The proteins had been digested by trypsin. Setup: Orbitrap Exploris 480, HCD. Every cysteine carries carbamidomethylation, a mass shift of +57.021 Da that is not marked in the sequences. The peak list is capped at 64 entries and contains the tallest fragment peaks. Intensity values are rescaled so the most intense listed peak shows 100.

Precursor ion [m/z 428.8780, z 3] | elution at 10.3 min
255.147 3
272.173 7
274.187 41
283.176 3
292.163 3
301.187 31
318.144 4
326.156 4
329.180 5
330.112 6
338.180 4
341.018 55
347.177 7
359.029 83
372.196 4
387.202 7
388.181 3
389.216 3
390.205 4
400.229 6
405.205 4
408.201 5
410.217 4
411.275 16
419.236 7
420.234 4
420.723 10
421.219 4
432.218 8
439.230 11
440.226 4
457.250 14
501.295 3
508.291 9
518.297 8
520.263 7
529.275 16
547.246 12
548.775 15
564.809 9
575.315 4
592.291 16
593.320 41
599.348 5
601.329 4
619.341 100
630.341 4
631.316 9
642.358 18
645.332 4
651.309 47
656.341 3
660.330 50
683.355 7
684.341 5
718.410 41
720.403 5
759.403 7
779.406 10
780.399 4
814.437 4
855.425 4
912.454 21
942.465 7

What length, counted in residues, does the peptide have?
A total of 11 residues.

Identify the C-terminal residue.
Arginine, i.e. R.

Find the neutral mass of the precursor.
1283.612 Da, where the mass equals 3 times (m/z − 1.00728).

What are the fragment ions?
y2 (338.180) | y3 (439.230) | y5 (651.309) | y5^2+ (326.156) | y6 (779.406) | y6^2+ (390.205) | y7 (942.465) | y8^2+ (520.263) | y8^3+ (347.177) | y9^2+ (548.775) | y10^2+ (592.291) | y3-18 (421.219) | b10-17^2+ (547.246)

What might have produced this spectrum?
* TSGPYKPDTYR [0.99]